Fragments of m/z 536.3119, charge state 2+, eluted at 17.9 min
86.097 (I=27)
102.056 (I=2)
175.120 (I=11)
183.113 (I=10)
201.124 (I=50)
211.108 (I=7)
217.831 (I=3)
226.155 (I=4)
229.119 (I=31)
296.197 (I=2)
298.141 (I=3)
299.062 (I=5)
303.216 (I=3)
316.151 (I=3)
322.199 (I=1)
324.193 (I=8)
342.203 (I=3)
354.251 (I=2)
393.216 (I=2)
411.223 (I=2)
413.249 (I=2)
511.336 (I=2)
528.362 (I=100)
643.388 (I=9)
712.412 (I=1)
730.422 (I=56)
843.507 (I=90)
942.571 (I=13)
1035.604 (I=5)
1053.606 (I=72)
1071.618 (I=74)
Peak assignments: y1 +R (175.120) | y2 +K (303.216) | y4 +PK (528.362) | y5 +D (643.388) | y5²⁺ (322.199) | y6 +S (730.422) | y7 +L (843.507) | y8 +V (942.571) | b2 +EV (229.119) | b3 +L (342.203) | y4-NH3 (511.336) | y6-H2O (712.412) | y7-H2O²⁺ (413.249) | b2-H2O (211.108) | b3-H2O (324.193) | b4-H2O (411.223) | a1 (102.056) | a2 (201.124) | precursor (1071.618) | int PK (226.155) | int LSD-H2O (298.141) | int LSD (316.151) | int PKK (354.251) | L/I immonium (86.097)
Candidate sequences:
- EVLSDPKKR	near certain, 99%
Mods: none; Formula: C46H82N14O15; Precursor mass error: +0.8 ppm; Matched intensity: 84%; Cleavages seen: 7 of 8; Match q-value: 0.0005; Neutral mass: 1070.609 Da; Residues the ladder does not order: P6-K7

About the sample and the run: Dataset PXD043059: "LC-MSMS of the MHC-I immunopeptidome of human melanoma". The sample comes from Homo sapiens. The sample: extract: MHC class I immunoprecipitated peptides. Sample preparation did not include digestion with a protease. The measurements were made on orbitrap.